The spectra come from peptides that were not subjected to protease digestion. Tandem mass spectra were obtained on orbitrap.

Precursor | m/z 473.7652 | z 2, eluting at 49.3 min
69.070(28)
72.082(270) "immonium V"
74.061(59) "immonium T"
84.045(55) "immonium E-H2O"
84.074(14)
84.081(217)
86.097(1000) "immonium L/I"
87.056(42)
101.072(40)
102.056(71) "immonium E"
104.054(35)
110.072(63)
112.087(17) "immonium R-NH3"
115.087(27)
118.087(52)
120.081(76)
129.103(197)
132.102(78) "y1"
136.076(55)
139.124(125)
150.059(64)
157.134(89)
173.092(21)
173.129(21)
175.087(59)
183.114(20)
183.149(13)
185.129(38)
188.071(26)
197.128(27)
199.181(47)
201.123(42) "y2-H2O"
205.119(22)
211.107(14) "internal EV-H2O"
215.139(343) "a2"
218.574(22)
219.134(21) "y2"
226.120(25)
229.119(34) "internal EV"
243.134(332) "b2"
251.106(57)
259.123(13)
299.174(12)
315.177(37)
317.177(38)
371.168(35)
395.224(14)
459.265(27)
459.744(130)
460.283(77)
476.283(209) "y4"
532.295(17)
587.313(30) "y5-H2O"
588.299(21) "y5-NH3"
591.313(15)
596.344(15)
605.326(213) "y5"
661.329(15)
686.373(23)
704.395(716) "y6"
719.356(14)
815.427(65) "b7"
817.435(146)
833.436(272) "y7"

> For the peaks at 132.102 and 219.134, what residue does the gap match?
Here the gap is 87.032, a match for serine (S) with its residue mass of 87.032.

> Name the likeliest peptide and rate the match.
IEVETRSL
Confidence: very high, 99%
Also possible: none

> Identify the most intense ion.
m/z 86.097 is assigned as immonium L/I, that is, the immonium ion of leucine or isoleucine.